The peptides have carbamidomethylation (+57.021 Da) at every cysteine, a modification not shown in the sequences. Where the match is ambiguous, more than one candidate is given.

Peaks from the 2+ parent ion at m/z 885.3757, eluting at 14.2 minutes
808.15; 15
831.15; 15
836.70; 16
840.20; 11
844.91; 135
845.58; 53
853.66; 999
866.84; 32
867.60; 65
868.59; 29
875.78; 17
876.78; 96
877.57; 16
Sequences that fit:
1. NIHESCM(+15.99)SQIGWNR and a sodium ion in place of a proton (+21.982 Da), position not fixed by the fragments (confidence 35%)
2. something else (confidence 65%)
Fragment matches: no ion series assigned

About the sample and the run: The sample was prepared from Homo sapiens. Sample conditions: strain: HEK293T; material: Flag-immunopurified G6PD from cells; genotype: G6PD site-specific acetyl-lysine K386; extract: in-gel trypsin digest of G6PD band. Cleavage enzyme: trypsin. Data were collected with CID fragmentation on LTQ Orbitrap. Fragment tolerance: 0.5 m/z.